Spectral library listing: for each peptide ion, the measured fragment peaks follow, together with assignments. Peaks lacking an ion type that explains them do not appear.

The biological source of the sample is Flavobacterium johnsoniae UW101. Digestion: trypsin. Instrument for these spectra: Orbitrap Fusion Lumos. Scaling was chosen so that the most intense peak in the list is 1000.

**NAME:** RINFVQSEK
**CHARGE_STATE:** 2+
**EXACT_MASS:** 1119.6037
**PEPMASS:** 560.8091
mz;rel_int;ion
630.372;1000;b5
758.430;862;b6
974.504;775;b8
147.112;621;y1
129.102;559;y1-H2O
552.299;547;p-NH3(2+)
845.461;511;b7
363.187;469;y3
531.303;463;b4
946.508;454;a8
130.086;383;y1-NH3
551.802;345;p-H2O(2+)
602.378;326;a5
730.434;236;a6
276.155;231;y2
258.145;226;y2-H2O
315.689;221;b5(2+)
817.465;199;a7
827.448;166;b7-H2O
957.483;124;b8-NH3
503.309;114;a4
473.234;105;y4-H2O
474.217;94;y4-NH3
384.235;90;b3
120.080;55;immonium F
$$$$
ID confidence: 99%

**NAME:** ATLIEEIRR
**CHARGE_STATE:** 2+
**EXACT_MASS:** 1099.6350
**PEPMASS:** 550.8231
mz;rel_int;ion
268.164;1000;b3-H2O
175.118;992;y1
685.361;745;y5-NH3
798.444;517;y6-NH3
541.817;465;p-H2O(2+)
926.525;465;b8
464.781;420;y7(2+)
702.387;416;y5
173.091;360;b2
408.239;310;y6(2+)
911.525;295;y7-NH3
515.305;237;y8(2+)
815.470;215;y6
573.345;213;y4
444.302;211;y3
286.175;178;b3
145.096;168;a2
215.138;145;int(TL)
187.143;126;int(TL-CO)
112.086;123;immonium R-NH3
427.276;123;y3-NH3
371.263;121;a4
556.319;115;y4-NH3
399.260;96;b4
155.081;95;b2-H2O
928.552;86;y7
314.191;74;y2-NH3
351.697;73;y5(2+)
684.373;69;y5-H2O
328.223;65;int(TLI)
$$$$
ID confidence: 99%

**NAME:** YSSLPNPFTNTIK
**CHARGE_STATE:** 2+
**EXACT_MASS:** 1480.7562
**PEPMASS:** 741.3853
mz;rel_int;ion
1031.550;1000;y9
320.124;613;b3-H2O
820.455;596;y7
136.075;354;immonium Y
212.102;226;int(PN)
233.092;171;b2-H2O
223.107;153;a2
251.102;129;b2
338.134;113;b3
173.128;101;int(SL-CO)
934.497;95;y8
576.334;92;y5
516.280;86;y9(2+)
1014.533;75;y9-NH3
1013.539;71;y9-H2O
475.288;54;y4
147.112;50;y1
129.102;50;y1-H2O
674.352;48;int(PFTNTI)
184.107;46;int(PN-CO)
1231.662;44;y11
723.398;41;y6
433.207;37;b4-H2O
201.123;36;int(SL)
803.436;36;y7-NH3
671.315;32;int(PNPFTN)
1144.629;28;y10
802.448;26;y7-H2O
346.176;24;int(PFT)
215.139;23;int(TI)
410.733;22;y7(2+)
561.263;22;int(PFTNT)
$$$$
ID confidence: 99%